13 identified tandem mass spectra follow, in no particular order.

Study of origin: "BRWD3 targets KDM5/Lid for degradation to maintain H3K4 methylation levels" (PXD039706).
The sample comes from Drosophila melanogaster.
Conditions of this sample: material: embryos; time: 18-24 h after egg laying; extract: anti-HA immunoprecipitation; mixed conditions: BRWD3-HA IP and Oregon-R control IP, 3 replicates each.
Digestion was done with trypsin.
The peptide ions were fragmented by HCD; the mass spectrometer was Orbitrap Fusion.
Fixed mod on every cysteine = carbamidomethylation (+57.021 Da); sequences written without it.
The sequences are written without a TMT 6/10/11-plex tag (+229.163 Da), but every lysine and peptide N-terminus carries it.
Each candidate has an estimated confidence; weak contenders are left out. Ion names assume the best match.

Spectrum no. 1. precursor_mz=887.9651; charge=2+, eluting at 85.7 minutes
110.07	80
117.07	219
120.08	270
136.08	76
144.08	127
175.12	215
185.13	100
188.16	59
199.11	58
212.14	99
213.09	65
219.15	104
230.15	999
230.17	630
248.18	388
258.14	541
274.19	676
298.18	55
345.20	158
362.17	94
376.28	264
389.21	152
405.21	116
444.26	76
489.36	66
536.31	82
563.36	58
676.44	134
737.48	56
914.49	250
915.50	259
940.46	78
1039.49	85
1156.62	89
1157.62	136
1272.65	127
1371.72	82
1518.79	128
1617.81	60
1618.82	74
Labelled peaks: 376.28 y1; 536.31 y2; 345.20 b1; 444.26 b2; 940.46 b6; 120.08 immonium F; 136.08 immonium Y; 230.17 whole tag
Proposed sequence: DVYGFEWICK (0.90)
Backbone bonds with an ion: 5 of 9; Protein match: LP07472p (SKI3, Q6NNB2)

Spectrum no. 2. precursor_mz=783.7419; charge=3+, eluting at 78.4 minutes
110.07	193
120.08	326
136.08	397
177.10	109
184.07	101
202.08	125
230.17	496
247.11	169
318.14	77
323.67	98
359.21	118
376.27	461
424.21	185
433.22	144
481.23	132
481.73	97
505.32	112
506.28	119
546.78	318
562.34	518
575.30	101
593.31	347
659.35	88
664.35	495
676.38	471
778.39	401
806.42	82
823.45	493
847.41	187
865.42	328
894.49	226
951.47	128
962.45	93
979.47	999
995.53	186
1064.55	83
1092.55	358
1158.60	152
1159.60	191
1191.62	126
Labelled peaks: 376.27 y1; 505.32 y2; 562.34 y3; 676.38 y4; 823.45 y5; 894.49 y6; 995.53 y7; 1158.60 y8; 359.21 b1; 506.28 b2; 593.31 b3; 664.35 b4; 778.39 b5; 865.42 b6; 979.47 b7; 1092.55 b8; 1191.62 b9; 659.35 y4-NH3; 806.42 y5-NH3; 575.30 b3-H2O; 847.41 b6-H2O; 962.45 b7-NH3; 951.47 a7; 1064.55 a8; 184.07 int NS-H2O; 202.08 int NS; 120.08 immonium F; 136.08 immonium Y; 230.17 whole tag; 1159.60 y8+i
Proposed sequence: EFSANSNLVYTAFNGEK (0.99)
Backbone bonds with an ion: 16 of 16; Protein match: Apolipophorins (apolpp, Q9V496)

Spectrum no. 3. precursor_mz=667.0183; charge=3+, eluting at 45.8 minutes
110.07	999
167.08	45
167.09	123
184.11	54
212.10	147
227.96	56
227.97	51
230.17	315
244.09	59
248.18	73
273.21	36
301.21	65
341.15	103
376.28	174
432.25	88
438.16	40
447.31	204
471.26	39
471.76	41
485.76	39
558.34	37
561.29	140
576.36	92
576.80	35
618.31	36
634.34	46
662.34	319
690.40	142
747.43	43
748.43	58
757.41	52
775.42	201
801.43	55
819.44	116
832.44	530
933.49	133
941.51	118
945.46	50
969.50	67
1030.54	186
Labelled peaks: 376.28 y1; 447.31 y2; 576.36 y3; 690.40 y4; 819.44 y5; 933.49 y6; 1030.54 y7; 301.21 b1; 432.25 b2; 561.29 b3; 662.34 b4; 775.42 b5; 832.44 b6; 969.50 b7; 558.34 y3-H2O; 801.43 y5-H2O; 757.41 b5-H2O; 273.21 a1; 634.34 a4; 747.43 a5; 941.51 a7; 184.11 int PN-CO; 212.10 int PN; 244.09 int NE; 341.15 int PNE; 110.07 immonium H; 230.17 whole tag
Proposed sequence: AMETLGHPNENEAK (0.99)
Backbone bonds with an ion: 13 of 13; Protein match: DNA topoisomerase 3-beta (Top3beta, O96651)

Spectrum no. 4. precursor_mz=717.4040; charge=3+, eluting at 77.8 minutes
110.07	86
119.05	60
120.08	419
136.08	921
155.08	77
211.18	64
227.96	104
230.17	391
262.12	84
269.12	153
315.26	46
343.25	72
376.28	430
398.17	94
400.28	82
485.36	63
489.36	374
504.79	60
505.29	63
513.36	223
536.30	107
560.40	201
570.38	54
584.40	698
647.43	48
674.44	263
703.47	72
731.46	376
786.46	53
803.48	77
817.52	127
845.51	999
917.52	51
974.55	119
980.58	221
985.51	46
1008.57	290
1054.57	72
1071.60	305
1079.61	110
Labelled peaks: 376.28 y1; 489.36 y2; 560.40 y3; 674.44 y4; 803.48 y5; 917.52 y6; 974.55 y7; 1071.60 y8; 536.30 y8²⁺; 343.25 b1; 400.28 b2; 513.36 b3; 584.40 b4; 731.46 b5; 845.51 b6; 1008.57 b7; 1079.61 b8; 786.46 y5-NH3; 1054.57 y8-NH3; 315.26 a1; 485.36 a3; 703.47 a5; 817.52 a6; 980.58 a7; 155.08 int PG; 262.12 int FN; 269.12 int PGN; 398.17 int PGNE; 120.08 immonium F; 136.08 immonium Y; 230.17 whole tag
Proposed sequence: IGLAFNYAPGNENALK (0.99)
Backbone bonds with an ion: 15 of 15; Protein match: Protein 4.1 homolog (cora, Q9V8R9)

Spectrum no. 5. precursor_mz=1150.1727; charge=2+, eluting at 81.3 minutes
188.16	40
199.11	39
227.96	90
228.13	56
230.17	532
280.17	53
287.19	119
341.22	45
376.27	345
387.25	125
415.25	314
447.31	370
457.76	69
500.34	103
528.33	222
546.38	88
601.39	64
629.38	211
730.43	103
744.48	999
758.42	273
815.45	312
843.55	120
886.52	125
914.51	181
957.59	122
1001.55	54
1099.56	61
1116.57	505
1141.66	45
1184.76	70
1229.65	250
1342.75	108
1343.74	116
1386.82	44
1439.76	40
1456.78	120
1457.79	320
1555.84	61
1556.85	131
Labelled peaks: 376.27 y1; 447.31 y2; 546.38 y3; 744.48 y5; 843.55 y6; 957.59 y7; 287.19 b1; 415.25 b2; 528.33 b3; 629.38 b4; 758.42 b5; 815.45 b6; 914.51 b7; 1001.55 b8; 1116.57 b9; 1229.65 b10; 1342.75 b11; 1456.78 b12; 1555.84 b13; 1439.76 b12-NH3; 387.25 a2; 500.34 a3; 601.39 a4; 730.43 a5; 886.52 a7; 199.11 int PT; 228.13 int IN; 341.22 int LIN; 230.17 whole tag; 1343.74 b11+i
Proposed sequence: GQLTEGVSDLINVPTVAK (0.99)
Backbone bonds with an ion: 16 of 17

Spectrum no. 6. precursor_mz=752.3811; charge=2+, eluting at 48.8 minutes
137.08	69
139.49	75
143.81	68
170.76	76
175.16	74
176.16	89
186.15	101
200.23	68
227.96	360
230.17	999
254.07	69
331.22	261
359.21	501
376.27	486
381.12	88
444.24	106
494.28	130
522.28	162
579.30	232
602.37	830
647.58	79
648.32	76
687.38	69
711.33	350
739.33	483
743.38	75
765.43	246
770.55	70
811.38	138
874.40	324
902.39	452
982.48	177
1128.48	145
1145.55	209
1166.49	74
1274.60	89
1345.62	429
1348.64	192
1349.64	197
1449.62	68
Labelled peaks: 376.27 y1; 602.37 y3; 765.43 y4; 982.48 y6; 1145.55 y7; 359.21 b1; 522.28 b2; 579.30 b3; 739.33 b4; 902.39 b5; 1128.48 b7; 331.22 a1; 494.28 a2; 711.33 a4; 874.40 a5; 743.38 parent-H2O²⁺; 381.12 int YGC; 230.17 whole tag
Proposed sequence: EYGCYPEK (0.99)
Backbone bonds with an ion: 6 of 7

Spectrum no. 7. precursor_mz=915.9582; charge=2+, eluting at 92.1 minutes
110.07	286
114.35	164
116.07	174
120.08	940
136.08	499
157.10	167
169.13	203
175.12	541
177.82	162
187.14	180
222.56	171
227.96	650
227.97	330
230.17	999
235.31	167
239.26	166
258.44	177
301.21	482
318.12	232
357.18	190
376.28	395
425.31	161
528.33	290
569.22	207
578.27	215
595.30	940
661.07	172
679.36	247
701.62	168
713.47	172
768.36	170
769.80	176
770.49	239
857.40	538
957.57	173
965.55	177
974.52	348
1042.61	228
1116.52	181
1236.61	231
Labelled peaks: 175.12 y1; 595.30 y4; 857.40 y6; 301.21 b1; 528.33 b3; 974.52 b7; 1236.61 b9; 318.12 y2-NH3; 578.27 y4-NH3; 120.08 immonium F; 230.17 whole tag
Proposed sequence: AVQSMLDFDFICR (0.90)
Backbone bonds with an ion: 5 of 12

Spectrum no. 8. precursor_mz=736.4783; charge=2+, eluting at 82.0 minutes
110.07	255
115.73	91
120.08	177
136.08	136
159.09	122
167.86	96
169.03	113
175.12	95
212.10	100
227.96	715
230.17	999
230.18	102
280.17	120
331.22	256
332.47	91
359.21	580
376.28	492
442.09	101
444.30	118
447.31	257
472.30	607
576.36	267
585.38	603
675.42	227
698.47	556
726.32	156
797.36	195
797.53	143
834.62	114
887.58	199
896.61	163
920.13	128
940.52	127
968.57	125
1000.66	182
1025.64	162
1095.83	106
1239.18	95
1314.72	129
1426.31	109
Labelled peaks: 376.28 y1; 447.31 y2; 576.36 y3; 675.42 y4; 887.58 y6; 1000.66 y7; 359.21 b1; 472.30 b2; 585.38 b3; 698.47 b4; 797.53 b5; 896.61 b6; 1025.64 b7; 331.22 a1; 444.30 a2; 230.17 whole tag
Proposed sequence: EILLVVEAK (0.99)
Backbone bonds with an ion: 8 of 8

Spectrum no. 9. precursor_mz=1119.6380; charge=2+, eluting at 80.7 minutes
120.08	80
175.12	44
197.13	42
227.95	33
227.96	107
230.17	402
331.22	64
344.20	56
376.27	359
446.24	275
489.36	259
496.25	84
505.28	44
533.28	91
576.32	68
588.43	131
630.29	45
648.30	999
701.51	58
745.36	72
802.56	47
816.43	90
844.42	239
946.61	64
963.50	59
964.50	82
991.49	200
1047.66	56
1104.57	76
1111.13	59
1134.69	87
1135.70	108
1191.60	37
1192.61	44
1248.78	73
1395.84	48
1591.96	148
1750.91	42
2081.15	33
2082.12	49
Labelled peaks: 376.27 y1; 489.36 y2; 588.43 y3; 701.51 y4; 802.56 y5; 946.61 y7; 1047.66 y8; 1134.69 y9; 331.22 b1; 446.24 b2; 533.28 b3; 648.30 b4; 745.36 b5; 844.42 b6; 991.49 b7; 1104.57 b8; 1191.60 b9; 630.29 b4-H2O; 505.28 a3; 816.43 a6; 963.50 a7; 1111.13 parent-NH3²⁺; 197.13 int PV; 344.20 int PVF; 120.08 immonium F; 230.17 whole tag; 1135.70 y9+i; 1192.61 b9+i
Proposed sequence: TDSDPVFLSTGSTLVIK (0.99)
Backbone bonds with an ion: 15 of 16

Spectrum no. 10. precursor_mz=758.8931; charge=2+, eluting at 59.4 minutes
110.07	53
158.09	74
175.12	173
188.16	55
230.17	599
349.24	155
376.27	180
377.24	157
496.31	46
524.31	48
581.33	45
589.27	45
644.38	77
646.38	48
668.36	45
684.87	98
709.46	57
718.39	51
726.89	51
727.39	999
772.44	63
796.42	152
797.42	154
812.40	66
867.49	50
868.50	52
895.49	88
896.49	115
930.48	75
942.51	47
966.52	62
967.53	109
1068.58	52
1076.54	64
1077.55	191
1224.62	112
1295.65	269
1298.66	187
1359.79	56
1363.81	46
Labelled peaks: 175.12 y1; 377.24 b1; 524.31 b2; 581.33 b3; 668.36 b4; 796.42 b5; 895.49 b6; 966.52 b7; 158.09 y1-NH3; 1076.54 y10-CH4SO; 349.24 a1; 496.31 a2; 867.49 a6; 726.89 parent-CH4SO²⁺; 230.17 whole tag; 797.42 b5+i; 868.50 a6+i
Proposed sequence: FFGSQVATQM[+15.9949]R (0.99)
Backbone bonds with an ion: 8 of 10; Protein match: Polyadenylate-binding protein (pAbp, P21187)

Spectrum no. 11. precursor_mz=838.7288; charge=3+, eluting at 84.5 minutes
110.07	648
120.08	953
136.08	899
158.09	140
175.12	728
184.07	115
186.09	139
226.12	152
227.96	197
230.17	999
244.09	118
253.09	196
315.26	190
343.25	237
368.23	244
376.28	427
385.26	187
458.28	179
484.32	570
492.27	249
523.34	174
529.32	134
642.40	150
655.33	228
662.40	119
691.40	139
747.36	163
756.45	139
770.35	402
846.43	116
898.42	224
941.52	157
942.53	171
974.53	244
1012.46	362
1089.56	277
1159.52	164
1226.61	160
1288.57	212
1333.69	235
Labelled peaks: 175.12 y1; 385.26 y3; 484.32 y4; 974.53 y8; 1089.56 y9; 1226.61 y10; 492.27 b2; 655.33 b3; 770.35 b4; 898.42 b5; 1012.46 b6; 1159.52 b7; 1288.57 b8; 158.09 y1-NH3; 368.23 y3-NH3; 244.09 int DQ; 253.09 int HD; 110.07 immonium H; 120.08 immonium F; 136.08 immonium Y; 230.17 whole tag
Proposed sequence: FDYDQNFEHDFEVDVPLR (0.99)
Backbone bonds with an ion: 12 of 17; Protein match: Lipid scramblase CLPTM1L (Dmel\CG4332, Q9VYG3)

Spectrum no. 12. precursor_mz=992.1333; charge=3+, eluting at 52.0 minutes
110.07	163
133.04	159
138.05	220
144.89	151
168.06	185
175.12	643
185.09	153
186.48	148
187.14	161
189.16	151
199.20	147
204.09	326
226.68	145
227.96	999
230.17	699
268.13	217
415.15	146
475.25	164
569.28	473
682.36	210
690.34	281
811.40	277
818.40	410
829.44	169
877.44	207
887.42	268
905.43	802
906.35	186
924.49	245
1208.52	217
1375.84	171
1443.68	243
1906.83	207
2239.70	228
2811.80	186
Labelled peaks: 175.12 y1; 569.28 y4; 682.36 y5; 811.40 y6; 924.49 y7; 475.25 b2; 690.34 b4; 818.40 b5; 905.43 b6; 887.42 b6-H2O; 877.44 a6; 185.09 int SP; 110.07 immonium H; 133.04 immonium C(cam); 230.17 whole tag
Proposed sequence: MNNTQSPSTINDCETQLELHQER (0.90)
Backbone bonds with an ion: 9 of 22; Protein match: Karst, isoform E (kst, A8JNJ6)

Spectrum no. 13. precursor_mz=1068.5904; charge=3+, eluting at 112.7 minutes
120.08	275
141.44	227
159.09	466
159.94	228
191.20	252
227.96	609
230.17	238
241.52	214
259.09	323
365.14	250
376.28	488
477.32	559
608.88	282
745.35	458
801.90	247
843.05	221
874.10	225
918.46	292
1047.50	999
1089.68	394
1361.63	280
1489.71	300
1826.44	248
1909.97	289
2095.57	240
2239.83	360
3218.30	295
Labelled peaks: 376.28 y1; 477.32 y2; 1089.68 y8; 918.46 b6; 1047.50 b7; 1361.63 b9; 1489.71 b10; 259.09 int EE; 159.09 immonium W; 230.17 whole tag
Proposed sequence: VEETTEEWQQLLQSALATIVDLTK (0.90)
Backbone bonds with an ion: 7 of 23; Protein match: HEAT repeat-containing protein 5A (Heatr5, A0A0B4KGF6)